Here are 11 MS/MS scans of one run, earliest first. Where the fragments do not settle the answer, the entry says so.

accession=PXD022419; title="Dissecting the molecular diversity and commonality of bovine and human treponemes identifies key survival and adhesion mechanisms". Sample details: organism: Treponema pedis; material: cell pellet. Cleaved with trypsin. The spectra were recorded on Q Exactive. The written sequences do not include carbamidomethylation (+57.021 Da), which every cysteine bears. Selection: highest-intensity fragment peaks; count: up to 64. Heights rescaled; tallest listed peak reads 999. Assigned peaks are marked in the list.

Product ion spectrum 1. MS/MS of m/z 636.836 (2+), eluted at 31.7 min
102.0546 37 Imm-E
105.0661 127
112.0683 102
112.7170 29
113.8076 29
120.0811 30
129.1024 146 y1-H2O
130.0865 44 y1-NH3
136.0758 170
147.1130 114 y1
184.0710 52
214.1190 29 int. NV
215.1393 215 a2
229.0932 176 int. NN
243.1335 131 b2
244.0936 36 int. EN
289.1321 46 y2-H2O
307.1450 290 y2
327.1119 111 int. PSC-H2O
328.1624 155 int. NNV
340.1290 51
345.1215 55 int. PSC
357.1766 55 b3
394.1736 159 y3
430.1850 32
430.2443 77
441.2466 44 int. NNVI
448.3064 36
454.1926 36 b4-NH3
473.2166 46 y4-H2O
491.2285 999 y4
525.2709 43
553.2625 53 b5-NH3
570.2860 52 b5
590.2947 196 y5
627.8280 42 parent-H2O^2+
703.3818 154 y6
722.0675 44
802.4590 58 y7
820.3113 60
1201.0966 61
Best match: IENNVIVPSCK (confidence 99%)
Modifications: only the fixed ones
Intensity explained: 79%
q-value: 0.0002

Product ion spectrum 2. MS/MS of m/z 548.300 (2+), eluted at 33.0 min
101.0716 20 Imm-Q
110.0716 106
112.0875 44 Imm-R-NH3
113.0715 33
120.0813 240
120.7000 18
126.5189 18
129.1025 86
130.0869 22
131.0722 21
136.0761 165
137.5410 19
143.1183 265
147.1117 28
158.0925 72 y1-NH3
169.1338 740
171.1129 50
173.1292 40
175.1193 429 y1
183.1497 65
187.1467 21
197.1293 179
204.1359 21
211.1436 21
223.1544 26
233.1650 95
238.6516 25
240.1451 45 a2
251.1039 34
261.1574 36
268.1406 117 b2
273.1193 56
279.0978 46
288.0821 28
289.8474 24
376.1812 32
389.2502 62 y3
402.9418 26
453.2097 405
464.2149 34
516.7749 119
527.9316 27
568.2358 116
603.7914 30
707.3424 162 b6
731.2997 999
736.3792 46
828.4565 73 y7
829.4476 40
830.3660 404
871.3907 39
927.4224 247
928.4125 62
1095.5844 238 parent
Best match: [Gln->pyro-Glu]-QRPINDLTR (confidence 90%)
Modifications: cyclisation to pyroglutamate on the N-terminus
Intensity explained: 20%
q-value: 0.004

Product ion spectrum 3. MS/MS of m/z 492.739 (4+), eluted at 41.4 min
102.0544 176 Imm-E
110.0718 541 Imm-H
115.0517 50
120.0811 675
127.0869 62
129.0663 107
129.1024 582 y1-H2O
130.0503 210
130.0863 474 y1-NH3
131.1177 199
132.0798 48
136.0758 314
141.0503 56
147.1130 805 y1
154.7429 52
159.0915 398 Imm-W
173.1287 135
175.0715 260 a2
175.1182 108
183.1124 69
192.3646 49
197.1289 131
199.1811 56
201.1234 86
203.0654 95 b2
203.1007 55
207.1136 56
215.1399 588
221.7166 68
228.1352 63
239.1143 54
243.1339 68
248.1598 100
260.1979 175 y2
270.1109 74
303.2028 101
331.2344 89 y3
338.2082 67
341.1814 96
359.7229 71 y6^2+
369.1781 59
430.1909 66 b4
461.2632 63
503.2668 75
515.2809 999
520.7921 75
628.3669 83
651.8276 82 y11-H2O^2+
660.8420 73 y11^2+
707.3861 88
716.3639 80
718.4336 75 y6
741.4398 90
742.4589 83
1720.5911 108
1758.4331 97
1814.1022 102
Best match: DSLNM[Oxidation]ADTEAWHHIAIK (confidence 90%)
Modifications: oxidation on M5
Intensity explained: 41%
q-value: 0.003

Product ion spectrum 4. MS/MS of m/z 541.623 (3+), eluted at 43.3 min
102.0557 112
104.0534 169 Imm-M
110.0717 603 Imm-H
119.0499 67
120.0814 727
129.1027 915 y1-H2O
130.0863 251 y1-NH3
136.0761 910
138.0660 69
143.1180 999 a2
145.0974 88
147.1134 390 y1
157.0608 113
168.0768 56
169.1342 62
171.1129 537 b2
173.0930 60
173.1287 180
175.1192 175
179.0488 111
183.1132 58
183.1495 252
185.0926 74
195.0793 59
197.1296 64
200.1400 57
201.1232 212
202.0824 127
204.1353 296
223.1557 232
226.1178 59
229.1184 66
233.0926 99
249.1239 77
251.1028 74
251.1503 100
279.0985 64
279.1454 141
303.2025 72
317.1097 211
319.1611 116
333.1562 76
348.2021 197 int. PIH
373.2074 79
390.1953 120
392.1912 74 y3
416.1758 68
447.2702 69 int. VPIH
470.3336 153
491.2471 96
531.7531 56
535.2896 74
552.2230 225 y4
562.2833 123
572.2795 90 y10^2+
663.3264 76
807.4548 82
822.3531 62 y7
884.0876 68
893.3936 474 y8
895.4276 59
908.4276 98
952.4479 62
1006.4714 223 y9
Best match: AVVPIHIAGNVCNMK (confidence 99%)
Modifications: only the fixed ones
Intensity explained: 45%
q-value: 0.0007

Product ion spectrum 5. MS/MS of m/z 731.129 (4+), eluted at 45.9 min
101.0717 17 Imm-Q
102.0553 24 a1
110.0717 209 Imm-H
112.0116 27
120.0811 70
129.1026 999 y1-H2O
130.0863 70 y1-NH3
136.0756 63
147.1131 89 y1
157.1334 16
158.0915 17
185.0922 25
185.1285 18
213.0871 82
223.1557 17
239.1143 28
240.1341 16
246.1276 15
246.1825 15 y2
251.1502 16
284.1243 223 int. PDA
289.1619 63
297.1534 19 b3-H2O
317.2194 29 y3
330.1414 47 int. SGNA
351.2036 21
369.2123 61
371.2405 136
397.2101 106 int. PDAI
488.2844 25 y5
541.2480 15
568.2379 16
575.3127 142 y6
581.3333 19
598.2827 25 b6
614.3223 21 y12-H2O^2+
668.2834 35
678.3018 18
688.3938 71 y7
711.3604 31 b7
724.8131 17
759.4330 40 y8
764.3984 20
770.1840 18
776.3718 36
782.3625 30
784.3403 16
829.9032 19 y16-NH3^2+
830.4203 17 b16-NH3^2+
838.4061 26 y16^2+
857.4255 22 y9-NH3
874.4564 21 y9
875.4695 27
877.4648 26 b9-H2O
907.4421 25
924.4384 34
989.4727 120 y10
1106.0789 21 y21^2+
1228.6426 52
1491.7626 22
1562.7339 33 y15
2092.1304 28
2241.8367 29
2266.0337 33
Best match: EGKPDAIIALTHIDSDQKDDAISGNAVK (confidence 90%)
Modifications: none
Intensity explained: 68%
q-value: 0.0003

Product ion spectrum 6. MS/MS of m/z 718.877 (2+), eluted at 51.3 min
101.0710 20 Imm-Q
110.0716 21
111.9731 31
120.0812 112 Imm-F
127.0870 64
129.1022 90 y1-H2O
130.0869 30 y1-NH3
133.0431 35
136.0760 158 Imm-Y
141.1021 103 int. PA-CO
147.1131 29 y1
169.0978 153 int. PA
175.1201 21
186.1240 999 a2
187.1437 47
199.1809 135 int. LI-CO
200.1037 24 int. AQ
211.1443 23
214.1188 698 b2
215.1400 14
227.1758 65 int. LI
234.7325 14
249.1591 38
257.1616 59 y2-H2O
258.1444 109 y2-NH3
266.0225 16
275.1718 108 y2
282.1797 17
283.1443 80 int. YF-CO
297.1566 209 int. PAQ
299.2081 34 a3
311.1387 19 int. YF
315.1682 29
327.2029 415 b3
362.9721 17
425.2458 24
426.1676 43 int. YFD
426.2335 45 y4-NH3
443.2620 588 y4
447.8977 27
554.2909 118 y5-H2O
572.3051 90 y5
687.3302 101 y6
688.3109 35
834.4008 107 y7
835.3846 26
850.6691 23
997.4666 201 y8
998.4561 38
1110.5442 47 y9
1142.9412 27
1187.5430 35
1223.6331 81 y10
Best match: NVLIYFDEPAQK (confidence 99%)
Modifications: none
Intensity explained: 89%
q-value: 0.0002

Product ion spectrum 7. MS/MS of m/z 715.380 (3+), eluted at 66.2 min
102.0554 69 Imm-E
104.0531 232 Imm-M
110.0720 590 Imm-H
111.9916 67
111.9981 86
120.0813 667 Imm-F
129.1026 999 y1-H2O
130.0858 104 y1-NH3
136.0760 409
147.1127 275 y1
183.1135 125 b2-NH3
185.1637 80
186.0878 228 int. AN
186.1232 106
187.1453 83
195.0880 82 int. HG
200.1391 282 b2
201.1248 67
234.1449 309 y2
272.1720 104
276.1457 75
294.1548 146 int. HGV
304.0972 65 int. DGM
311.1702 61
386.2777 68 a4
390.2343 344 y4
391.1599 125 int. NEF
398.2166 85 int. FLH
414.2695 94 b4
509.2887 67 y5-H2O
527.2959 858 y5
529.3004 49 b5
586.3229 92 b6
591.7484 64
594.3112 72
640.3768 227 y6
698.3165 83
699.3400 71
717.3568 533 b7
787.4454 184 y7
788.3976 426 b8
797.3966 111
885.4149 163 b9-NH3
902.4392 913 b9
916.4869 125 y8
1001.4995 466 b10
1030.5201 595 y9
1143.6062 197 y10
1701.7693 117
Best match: KATLDGMANVLNEFLHGVSK (confidence 99%)
Modifications: none
Intensity explained: 86%
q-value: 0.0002

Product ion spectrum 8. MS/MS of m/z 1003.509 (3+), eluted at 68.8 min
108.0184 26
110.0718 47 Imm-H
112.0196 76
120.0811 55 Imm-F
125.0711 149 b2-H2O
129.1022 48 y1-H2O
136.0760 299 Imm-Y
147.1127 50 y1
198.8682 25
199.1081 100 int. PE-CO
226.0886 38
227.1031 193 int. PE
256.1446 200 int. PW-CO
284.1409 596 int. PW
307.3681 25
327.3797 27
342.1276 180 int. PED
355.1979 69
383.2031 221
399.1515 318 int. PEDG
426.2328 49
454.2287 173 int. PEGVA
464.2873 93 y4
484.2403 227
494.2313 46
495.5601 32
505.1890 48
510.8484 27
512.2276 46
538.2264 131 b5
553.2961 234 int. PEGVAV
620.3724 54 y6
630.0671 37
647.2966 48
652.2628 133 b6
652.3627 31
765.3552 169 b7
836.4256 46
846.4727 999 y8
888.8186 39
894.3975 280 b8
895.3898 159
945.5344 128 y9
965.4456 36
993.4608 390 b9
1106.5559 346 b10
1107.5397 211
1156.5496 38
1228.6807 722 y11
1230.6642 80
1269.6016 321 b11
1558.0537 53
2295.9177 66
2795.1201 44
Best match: AAEEHNLEVIYPEDGIPWVPEGVAVFK (confidence 99%)
Modifications: none
Intensity explained: 77%
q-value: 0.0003

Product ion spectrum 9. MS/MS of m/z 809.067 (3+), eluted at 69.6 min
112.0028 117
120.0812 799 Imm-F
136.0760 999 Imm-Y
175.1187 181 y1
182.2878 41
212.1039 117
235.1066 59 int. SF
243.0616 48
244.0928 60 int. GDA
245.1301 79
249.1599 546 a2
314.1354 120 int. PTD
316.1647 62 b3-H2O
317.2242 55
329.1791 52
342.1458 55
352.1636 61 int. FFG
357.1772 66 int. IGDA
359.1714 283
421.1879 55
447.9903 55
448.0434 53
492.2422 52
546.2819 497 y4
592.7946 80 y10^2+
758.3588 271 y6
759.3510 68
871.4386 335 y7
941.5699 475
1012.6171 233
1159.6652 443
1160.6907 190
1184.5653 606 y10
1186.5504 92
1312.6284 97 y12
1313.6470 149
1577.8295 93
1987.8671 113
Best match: YIGDAIVSFFGAPTDLPDHAYR (confidence 90%)
Modifications: none
Intensity explained: 62%
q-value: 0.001

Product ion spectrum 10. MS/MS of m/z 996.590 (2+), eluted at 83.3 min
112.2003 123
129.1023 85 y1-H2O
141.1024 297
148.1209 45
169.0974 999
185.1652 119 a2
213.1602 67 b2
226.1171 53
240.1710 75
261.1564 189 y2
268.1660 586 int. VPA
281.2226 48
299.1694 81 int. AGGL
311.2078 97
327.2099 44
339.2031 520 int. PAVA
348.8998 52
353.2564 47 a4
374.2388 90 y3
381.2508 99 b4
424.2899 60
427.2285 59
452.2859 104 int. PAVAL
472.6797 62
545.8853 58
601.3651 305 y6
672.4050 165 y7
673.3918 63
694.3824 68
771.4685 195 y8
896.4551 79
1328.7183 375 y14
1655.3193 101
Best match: LVPAVALGNAMAIVAGGLLNK (confidence 90%)
Modifications: none
Intensity explained: 56%
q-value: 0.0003

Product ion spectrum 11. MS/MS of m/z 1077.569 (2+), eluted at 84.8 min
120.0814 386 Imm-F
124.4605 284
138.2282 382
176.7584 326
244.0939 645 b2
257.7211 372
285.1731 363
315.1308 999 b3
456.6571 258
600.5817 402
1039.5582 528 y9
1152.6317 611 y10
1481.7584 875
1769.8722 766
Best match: NEAVFLEQALTMYGLSVLR (confidence 60%)